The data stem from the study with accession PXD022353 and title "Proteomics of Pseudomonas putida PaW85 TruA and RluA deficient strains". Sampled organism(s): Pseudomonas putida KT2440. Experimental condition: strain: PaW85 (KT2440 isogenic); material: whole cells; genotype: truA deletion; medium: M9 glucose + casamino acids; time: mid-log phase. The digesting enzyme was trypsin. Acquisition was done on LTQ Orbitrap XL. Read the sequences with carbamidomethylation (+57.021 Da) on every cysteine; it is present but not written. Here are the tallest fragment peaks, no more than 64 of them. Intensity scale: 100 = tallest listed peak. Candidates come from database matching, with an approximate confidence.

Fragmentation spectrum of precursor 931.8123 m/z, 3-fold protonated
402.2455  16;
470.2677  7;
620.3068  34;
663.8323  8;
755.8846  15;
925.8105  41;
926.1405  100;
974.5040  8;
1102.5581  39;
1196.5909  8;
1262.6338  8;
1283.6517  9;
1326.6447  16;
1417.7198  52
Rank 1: RLIEIANETGADAISHGATGKGNDQVR (confidence 0.90)
Chemical formula: C115H193N39O42 | Error: -0.5 ppm | Intensity explained: 85% | Order taken from the database: R1-L2, I3-E8, T9-D12, A13-I14, G17-A18, T19-D24, Q25-R27
Peak labels:
402.2455  16 [y3];
470.2677  7 [b8++];
620.3068  34 [y12++];
663.8323  8 [y13++];
755.8846  15 [y15++];
925.8105  41 [p-H2O+++];
926.1405  100 [p-NH3+++];
974.5040  8 [y9];
1102.5581  39 [y11];
1196.5909  8 [b24++];
1262.6338  8 [y25++];
1283.6517  9 [b12];
1326.6447  16 [y13];
1417.7198  52 [?]